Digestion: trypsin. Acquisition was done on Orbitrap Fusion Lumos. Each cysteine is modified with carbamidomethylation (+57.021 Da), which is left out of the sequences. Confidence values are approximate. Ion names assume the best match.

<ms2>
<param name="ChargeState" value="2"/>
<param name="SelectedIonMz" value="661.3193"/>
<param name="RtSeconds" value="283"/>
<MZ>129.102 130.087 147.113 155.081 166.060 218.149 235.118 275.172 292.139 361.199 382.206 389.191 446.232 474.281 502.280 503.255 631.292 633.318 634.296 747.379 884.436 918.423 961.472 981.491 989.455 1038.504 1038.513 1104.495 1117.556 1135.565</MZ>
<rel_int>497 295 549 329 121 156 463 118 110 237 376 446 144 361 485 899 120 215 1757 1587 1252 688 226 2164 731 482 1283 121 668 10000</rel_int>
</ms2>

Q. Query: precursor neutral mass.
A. With 1.00728 as the proton mass, (m/z − 1.00728) × 2 = 1320.624 Da.

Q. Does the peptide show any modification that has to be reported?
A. No.

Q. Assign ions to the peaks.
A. 147.113 y1 +K; 218.149 y2 +A; 275.172 y3 +G; 446.232 y6 +GGG; 503.255 y7 +G; 634.296 y8 +M; 747.379 y9 +L; 884.436 y10 +H; 981.491 y11 +P; 1038.513 y12 +G; 1135.565 y13 +P; 1104.495 b13; 129.102 y1-H2O; 130.087 y1-NH3; 155.081 internal PG; 235.118 internal PH; 292.139 internal GPH; 389.191 internal PGPH; 633.318 internal PGPHLM

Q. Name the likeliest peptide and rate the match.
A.
1. ADPGPHLMGGGGGAK 0.99

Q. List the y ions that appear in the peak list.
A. y1, y2, y3, y6, y7, y8, y9, y10, y11, y12 and y13.

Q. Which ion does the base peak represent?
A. The ion y13 gives the peak at m/z 1135.565; it corresponds to the last 13 residues (PGPHLMGGGGGAK), charge 1+.

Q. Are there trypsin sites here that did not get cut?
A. Count: 0.